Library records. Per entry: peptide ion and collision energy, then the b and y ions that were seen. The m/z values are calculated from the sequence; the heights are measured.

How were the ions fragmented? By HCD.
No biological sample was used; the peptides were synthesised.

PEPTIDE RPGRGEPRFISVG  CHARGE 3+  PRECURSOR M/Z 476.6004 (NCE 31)
<pre>
  961.510 7 "y9"
  775.446 65 "y7"
  676.881 13 "b12++"
  636.346 91 "y12++"
  627.347 8 "b11++"
  583.831 11 "b10++"
  453.754 8 "b8++"
  388.227 5 "y7++"
  375.224 3 "y4"
  327.178 100 "b6++"
  311.183 4 "b3"
  262.656 8 "b5++"
  262.140 5 "y3"
  254.161 4 "b2"
  234.146 20 "b4++"
  175.108 21 "y2"
</pre>

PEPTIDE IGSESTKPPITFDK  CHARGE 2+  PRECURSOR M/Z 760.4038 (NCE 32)
<pre>
  1262.663 3 "y11"
  1133.620 12 "y10"
  1111.599 3 "b11"
  1046.588 10 "y9"
  1010.552 3 "b10"
  945.540 15 "y8"
  817.445 100 "y7"
  720.393 8 "y6"
  703.862 25 "y13++"
  703.362 11 "b7"
  675.351 12 "y12++"
  567.314 4 "y10++"
  556.303 7 "b11++"
  510.256 15 "y4"
  409.208 8 "y3"
  387.187 62 "b4"
  262.140 16 "y2"
  258.145 34 "b3"
  171.113 15 "b2"
  147.113 29 "y1"
</pre>

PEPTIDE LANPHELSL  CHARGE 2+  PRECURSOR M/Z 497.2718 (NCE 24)
<pre>
  880.452 59 "y8"
  862.442 49 "b8"
  809.415 100 "y7"
  775.410 40 "b7"
  695.372 73 "y6"
  662.326 18 "b6"
  598.320 47 "y5"
  533.283 6 "b5"
  440.730 7 "y8++"
  431.725 19 "b8++"
  405.211 11 "y7++"
  388.208 4 "b7++"
  331.666 3 "b6++"
  299.171 22 "b3"
  219.134 49 "y2"
  185.128 87 "b2"
  132.102 36 "y1"
</pre>

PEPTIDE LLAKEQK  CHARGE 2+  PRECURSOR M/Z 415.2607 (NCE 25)
<pre>
  716.430 26 "y6"
  603.346 100 "y5"
  555.350 8 "b5"
  532.309 9 "y4"
  426.307 2 "b4"
  404.214 7 "y3"
  358.719 26 "y6++"
  302.177 6 "y5++"
  298.213 2 "b3"
  275.171 9 "y2"
  227.175 27 "b2"
  147.113 8 "y1"
</pre>